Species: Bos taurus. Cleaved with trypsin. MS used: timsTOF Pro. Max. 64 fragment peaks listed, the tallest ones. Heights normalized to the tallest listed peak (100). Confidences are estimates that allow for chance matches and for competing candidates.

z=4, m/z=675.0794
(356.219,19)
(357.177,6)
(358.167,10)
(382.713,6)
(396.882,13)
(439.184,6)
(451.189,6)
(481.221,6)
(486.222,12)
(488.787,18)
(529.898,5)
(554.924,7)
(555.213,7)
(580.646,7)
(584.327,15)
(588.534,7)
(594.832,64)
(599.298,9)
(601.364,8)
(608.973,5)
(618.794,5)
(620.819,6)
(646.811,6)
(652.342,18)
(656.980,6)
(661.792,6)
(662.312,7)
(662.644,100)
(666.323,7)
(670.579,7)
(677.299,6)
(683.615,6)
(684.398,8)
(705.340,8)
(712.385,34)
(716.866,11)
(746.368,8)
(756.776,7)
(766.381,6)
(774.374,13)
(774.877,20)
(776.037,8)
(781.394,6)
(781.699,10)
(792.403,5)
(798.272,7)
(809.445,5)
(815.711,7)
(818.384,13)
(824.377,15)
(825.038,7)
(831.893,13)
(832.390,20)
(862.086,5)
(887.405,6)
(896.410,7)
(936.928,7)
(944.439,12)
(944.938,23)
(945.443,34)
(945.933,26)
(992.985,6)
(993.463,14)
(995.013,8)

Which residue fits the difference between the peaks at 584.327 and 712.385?
Between the peaks lies a gap of 128.058, matching glutamine (Q), for which the residue mass is 128.059.

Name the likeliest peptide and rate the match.
LLELDQPPQ[+0.9840]DDEDPDSPKRVSFR
Probability correct: 98%

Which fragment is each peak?
| m/z | ion |
|---|---|
| 356.219 | b3 |
| 357.177 | internal LDQ |
| 396.882 | y10^3 |
| 439.184 | internal PPQ[+0.9840]D |
| 486.222 | internal ELDQ |
| 488.787 | y8^2 |
| 554.924 | y14^3 |
| 584.327 | b5 |
| 594.832 | y10^2 |
| 646.811 | y22^4 |
| 652.342 | y11^2 |
| 662.644 | y17^3 |
| 670.579 | precursor-18^4 |
| 705.340 | y18^3 |
| 712.385 | b6 |
| 716.866 | y12^2 |
| 774.374 | y13^2 |
| 774.877 | y13^2+i |
| 792.403 | b7-17 |
| 809.445 | b7 |
| 824.377 | y21^3 |
| 831.893 | y14^2 |
| 832.390 | y14^2+i |
| 862.086 | y22^3 |
| 887.405 | y15-18^2 |
| 896.410 | y15^2 |
| 944.938 | y16^2 |
| 945.443 | y16^2+i |
| 993.463 | y17^2 |